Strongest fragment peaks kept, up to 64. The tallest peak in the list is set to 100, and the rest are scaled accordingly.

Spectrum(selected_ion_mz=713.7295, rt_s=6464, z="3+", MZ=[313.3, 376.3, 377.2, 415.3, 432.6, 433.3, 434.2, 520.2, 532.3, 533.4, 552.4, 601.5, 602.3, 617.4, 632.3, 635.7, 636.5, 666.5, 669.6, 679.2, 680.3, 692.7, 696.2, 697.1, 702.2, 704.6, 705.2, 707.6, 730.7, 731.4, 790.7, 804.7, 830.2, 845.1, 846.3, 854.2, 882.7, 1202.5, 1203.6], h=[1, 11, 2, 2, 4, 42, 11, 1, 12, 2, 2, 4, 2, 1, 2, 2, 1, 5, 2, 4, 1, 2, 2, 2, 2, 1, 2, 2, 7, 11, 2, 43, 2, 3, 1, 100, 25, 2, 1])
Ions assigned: 376.3 [y1]; 433.3 [y2]; 532.3 [y3]; 679.2 [y4]; 666.5 [b9 2+]; 804.7 [b11 2+]; 854.2 [b12 2+]; 882.7 [b13 2+]; 415.3 [y2-H2O]; 845.1 [b12-H2O 2+]; 377.2 [y1 isotope]; 434.2 [y2 isotope]; 533.4 [y3 isotope]; 680.3 [y4 isotope]
Best candidate: [TMT6plex]-VQFLEQEVEEFVGK[TMT6plex], 90%
Mods: a TMT 6/10/11-plex tag on the N-terminus and a TMT 6/10/11-plex tag on K14
Molecular formula: C93[13C]8H157N19[15N]2O29
Calculated mass: 2138.1665 Da
Share of listed intensity explained: 81%
Cleavages seen: 5 of 13
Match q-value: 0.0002
From protein: BAG family molecular chaperone regulator 4 (Bag4, Q8CI61)
Residues: 390-403
Taxon: Mus musculus
Neutral mass: 2138.167 Da
Residues the ladder does not order: V1-E9

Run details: Origin (species): Mus musculus. The enzyme used for digestion was trypsin. Fragmentation by CID. MS2 resolution: low (0.5 m/z tolerance).